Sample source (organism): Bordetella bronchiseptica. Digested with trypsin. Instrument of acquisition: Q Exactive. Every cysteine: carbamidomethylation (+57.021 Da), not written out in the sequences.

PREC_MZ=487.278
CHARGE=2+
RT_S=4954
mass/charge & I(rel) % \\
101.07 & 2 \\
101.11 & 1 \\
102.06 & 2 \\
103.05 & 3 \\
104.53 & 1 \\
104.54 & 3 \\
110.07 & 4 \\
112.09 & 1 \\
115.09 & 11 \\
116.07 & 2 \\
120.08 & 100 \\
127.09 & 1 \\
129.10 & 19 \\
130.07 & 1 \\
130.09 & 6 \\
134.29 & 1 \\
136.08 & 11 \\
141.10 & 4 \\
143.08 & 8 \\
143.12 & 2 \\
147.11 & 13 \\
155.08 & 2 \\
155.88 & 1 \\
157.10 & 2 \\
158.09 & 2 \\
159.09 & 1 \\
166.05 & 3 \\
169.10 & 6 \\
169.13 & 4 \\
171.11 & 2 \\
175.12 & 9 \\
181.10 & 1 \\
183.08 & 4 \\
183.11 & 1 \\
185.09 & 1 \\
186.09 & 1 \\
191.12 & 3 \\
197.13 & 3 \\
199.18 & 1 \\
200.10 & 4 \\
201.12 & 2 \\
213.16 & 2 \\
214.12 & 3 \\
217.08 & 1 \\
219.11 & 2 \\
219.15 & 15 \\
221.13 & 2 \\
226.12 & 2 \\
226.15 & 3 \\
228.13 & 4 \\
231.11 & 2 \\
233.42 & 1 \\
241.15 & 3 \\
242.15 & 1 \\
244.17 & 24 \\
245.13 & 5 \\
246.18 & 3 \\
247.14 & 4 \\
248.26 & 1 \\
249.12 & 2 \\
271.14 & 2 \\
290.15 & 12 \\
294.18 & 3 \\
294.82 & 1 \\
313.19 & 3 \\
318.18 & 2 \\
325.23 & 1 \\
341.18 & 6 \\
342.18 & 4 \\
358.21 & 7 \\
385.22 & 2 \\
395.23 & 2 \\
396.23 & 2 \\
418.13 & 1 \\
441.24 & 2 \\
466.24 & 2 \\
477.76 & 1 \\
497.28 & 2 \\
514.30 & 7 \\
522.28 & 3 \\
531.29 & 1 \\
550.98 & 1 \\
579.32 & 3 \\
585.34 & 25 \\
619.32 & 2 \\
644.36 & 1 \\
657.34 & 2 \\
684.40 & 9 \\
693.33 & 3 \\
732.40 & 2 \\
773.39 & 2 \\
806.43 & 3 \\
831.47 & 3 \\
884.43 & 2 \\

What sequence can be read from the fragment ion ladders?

Neutral precursor mass: 972.541 Da, from m/z 487.278 at charge 2+.

y ladder as read from the C-terminus, with water plus a proton (19.018) as the base:
y1 147.11: +128.09 = K
y2 244.17: +97.06 = P
y3 358.21: +114.04 = N
y 514.30: +156.09 = a gap that fits R, or G + V (order open)
y 585.34: +71.04 = A
y 684.40: +99.06 = V
y 831.47: +147.07 = F
Remaining mass between the last y ion and MH+: 142.08 = maybe A + A

For the b series, read from the N-terminus and start from a proton (1.007):
b2 143.08: +142.07 = maybe A + A
b3 290.15: +147.07 = F

Partial sequence: (142.07 Da)FVA(156.09 Da)NPK.

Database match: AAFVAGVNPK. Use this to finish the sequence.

AA weighs 142.074, for the gap of 142.07.
GV weighs 156.090, for the gap of 156.09.
The whole peptide comes to 972.539 Da, against 972.541 measured.

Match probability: 0.99
Peak assignments: 101.11 K immonium, 115.09 a2, 120.08 F immonium, 129.10 y1-H2O, 130.09 y1-NH3, 143.08 b2, 143.12 int. VA-CO, 147.11 y1, 157.10 int. GV, 171.11 int. VA, 191.12 int. AF-CO, 214.12 int. VN, 219.11 int. AF, 219.15 int. FV-CO, 226.15 y2-H2O, 228.13 int. VAG, 244.17 y2, 247.14 int. FV, 271.14 int. GVN, 290.15 b3, 318.18 int. AFV, 341.18 y3-NH3, 342.18 int. AGVN, 358.21 y3, 497.28 y5-NH3, 514.30 y5, 585.34 y6, 684.40 y7, 831.47 y8